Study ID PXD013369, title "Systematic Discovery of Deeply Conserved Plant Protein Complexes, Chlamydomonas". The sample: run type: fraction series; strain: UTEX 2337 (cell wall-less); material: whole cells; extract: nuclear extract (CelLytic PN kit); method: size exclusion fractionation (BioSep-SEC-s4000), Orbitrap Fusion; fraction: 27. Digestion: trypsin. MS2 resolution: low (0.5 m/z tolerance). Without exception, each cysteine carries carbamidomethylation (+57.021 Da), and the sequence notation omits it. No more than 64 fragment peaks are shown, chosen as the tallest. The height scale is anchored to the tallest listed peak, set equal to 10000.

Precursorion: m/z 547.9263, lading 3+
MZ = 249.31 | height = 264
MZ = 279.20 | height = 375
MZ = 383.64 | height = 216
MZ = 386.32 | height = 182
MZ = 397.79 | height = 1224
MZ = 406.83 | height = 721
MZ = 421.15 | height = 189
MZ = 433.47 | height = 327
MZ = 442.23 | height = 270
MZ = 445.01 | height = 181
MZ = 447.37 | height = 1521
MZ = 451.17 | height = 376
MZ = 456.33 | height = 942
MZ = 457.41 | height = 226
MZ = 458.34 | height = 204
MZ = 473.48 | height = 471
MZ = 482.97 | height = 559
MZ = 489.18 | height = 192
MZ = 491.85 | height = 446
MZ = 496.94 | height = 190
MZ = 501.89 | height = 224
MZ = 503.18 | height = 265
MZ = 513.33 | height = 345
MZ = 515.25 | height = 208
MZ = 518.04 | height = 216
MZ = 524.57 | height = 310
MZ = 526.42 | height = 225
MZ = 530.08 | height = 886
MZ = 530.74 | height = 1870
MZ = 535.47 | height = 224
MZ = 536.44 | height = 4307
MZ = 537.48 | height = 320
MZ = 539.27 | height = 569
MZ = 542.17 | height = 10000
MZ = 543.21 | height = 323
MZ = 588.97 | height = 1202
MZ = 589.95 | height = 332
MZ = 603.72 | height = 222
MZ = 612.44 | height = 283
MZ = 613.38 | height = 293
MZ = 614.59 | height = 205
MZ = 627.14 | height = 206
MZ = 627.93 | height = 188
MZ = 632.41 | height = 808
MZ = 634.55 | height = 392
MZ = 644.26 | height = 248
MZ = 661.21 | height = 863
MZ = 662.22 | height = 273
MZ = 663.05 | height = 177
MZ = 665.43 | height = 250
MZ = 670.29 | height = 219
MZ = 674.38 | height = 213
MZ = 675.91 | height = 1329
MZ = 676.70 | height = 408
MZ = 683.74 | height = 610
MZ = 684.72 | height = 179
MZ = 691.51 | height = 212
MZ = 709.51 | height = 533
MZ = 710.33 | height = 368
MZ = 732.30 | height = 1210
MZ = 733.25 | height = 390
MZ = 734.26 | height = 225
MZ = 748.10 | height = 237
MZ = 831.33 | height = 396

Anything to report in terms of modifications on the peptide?
No.

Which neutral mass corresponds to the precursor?
The calculation (m/z − 1.00728) × 3 returns 1640.757 Da.

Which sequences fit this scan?
- QYSSSSSGFVVSHGGR | 98%

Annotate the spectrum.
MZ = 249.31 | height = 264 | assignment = unassigned
MZ = 279.20 | height = 375 | assignment = unassigned
MZ = 383.64 | height = 216 | assignment = unassigned
MZ = 386.32 | height = 182 | assignment = unassigned
MZ = 397.79 | height = 1224 | assignment = unassigned
MZ = 406.83 | height = 721 | assignment = unassigned
MZ = 421.15 | height = 189 | assignment = unassigned
MZ = 433.47 | height = 327 | assignment = unassigned
MZ = 442.23 | height = 270 | assignment = unassigned
MZ = 445.01 | height = 181 | assignment = unassigned
MZ = 447.37 | height = 1521 | assignment = unassigned
MZ = 451.17 | height = 376 | assignment = unassigned
MZ = 456.33 | height = 942 | assignment = unassigned
MZ = 457.41 | height = 226 | assignment = unassigned
MZ = 458.34 | height = 204 | assignment = unassigned
MZ = 473.48 | height = 471 | assignment = unassigned
MZ = 482.97 | height = 559 | assignment = unassigned
MZ = 489.18 | height = 192 | assignment = unassigned
MZ = 491.85 | height = 446 | assignment = unassigned
MZ = 496.94 | height = 190 | assignment = unassigned
MZ = 501.89 | height = 224 | assignment = unassigned
MZ = 503.18 | height = 265 | assignment = unassigned
MZ = 513.33 | height = 345 | assignment = y5
MZ = 515.25 | height = 208 | assignment = unassigned
MZ = 518.04 | height = 216 | assignment = unassigned
MZ = 524.57 | height = 310 | assignment = unassigned
MZ = 526.42 | height = 225 | assignment = unassigned
MZ = 530.08 | height = 886 | assignment = unassigned
MZ = 530.74 | height = 1870 | assignment = unassigned
MZ = 535.47 | height = 224 | assignment = unassigned
MZ = 536.44 | height = 4307 | assignment = y11-H2O^2+
MZ = 537.48 | height = 320 | assignment = unassigned
MZ = 539.27 | height = 569 | assignment = unassigned
MZ = 542.17 | height = 10000 | assignment = precursor-H2O^3+
MZ = 543.21 | height = 323 | assignment = unassigned
MZ = 588.97 | height = 1202 | assignment = y12^2+
MZ = 589.95 | height = 332 | assignment = unassigned
MZ = 603.72 | height = 222 | assignment = unassigned
MZ = 612.44 | height = 283 | assignment = unassigned
MZ = 613.38 | height = 293 | assignment = unassigned
MZ = 614.59 | height = 205 | assignment = unassigned
MZ = 627.14 | height = 206 | assignment = unassigned
MZ = 627.93 | height = 188 | assignment = unassigned
MZ = 632.41 | height = 808 | assignment = y13^2+
MZ = 634.55 | height = 392 | assignment = unassigned
MZ = 644.26 | height = 248 | assignment = unassigned
MZ = 661.21 | height = 863 | assignment = unassigned
MZ = 662.22 | height = 273 | assignment = unassigned
MZ = 663.05 | height = 177 | assignment = unassigned
MZ = 665.43 | height = 250 | assignment = unassigned
MZ = 670.29 | height = 219 | assignment = unassigned
MZ = 674.38 | height = 213 | assignment = unassigned
MZ = 675.91 | height = 1329 | assignment = y14^2+
MZ = 676.70 | height = 408 | assignment = unassigned
MZ = 683.74 | height = 610 | assignment = unassigned
MZ = 684.72 | height = 179 | assignment = unassigned
MZ = 691.51 | height = 212 | assignment = unassigned
MZ = 709.51 | height = 533 | assignment = unassigned
MZ = 710.33 | height = 368 | assignment = unassigned
MZ = 732.30 | height = 1210 | assignment = unassigned
MZ = 733.25 | height = 390 | assignment = unassigned
MZ = 734.26 | height = 225 | assignment = unassigned
MZ = 748.10 | height = 237 | assignment = unassigned
MZ = 831.33 | height = 396 | assignment = unassigned

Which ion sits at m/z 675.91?
What appears at m/z 675.91 is y14^2+, namely the last 14 residues (SSSSSGFVVSHGGR), charge 2+.

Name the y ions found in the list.
y5, y12, y13 and y14.

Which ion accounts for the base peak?
m/z 542.17, ion precursor-H2O^3+, the whole peptide after loss of water.

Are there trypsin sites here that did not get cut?
There are none.